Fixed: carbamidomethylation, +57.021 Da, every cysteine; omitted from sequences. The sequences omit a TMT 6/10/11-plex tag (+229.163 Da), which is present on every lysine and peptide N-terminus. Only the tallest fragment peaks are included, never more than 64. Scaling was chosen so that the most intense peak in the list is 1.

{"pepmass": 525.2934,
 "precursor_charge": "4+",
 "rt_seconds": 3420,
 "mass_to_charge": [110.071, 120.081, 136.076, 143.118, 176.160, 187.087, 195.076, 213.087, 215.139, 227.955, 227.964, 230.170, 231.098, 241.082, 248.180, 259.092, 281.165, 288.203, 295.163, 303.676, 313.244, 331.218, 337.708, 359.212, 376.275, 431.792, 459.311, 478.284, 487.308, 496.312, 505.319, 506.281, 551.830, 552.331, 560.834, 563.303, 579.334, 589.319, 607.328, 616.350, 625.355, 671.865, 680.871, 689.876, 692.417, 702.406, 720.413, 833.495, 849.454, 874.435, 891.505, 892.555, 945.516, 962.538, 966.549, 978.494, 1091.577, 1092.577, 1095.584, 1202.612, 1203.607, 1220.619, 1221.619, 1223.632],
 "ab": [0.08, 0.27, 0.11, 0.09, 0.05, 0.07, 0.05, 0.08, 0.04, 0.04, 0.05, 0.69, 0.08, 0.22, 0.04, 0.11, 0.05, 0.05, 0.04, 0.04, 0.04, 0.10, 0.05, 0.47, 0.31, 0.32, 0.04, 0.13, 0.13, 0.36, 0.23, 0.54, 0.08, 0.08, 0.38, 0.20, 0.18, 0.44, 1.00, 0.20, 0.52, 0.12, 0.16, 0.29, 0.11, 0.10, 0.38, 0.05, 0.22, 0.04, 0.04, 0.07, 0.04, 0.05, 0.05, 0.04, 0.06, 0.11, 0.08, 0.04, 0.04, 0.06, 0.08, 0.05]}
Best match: EFTLEEEEKEK 99%
PTMs: only the fixed ones
Chemical formula: C85[13C]12H155N16[15N]3O31
Precursor mass error: -0.2 ppm
Intensity explained: 78%
Bonds covered: 10 of 10
Precursor neutral mass: 2097.144 Da
Residues whose order the peaks leave open: none
Peak identities: 376.275 y1 +K; 505.319 y2 +E; 431.792 y3^2 +K; 496.312 y4^2 +E; 560.834 y5^2 +E; 625.355 y6^2 +E; 689.876 y7^2 +E; 359.212 b1 +E; 506.281 b2 +F; 607.328 b3 +T; 720.413 b4 +L; 849.454 b5 +E; 978.494 b6 +E; 487.308 y2-18; 551.830 y5-18^2; 616.350 y6-18^2; 680.871 y7-18^2; 589.319 b3-18; 702.406 b4-18; 478.284 a2; 579.334 a3; 692.417 a4; 215.139 int TL; 231.098 int EE-28; 241.082 int EE-18; 259.092 int EE; 120.081 imm(F); 230.170 intact tag; 552.331 y5-18^2 iso1

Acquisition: The sample under study is from Drosophila melanogaster. Sample conditions: material: embryos; time: 18-24 h after egg laying; extract: anti-HA immunoprecipitation; mixed conditions: BRWD3-HA IP and Oregon-R control IP, 3 replicates each. Digestion protease: trypsin. Acquisition: HCD on Orbitrap Fusion.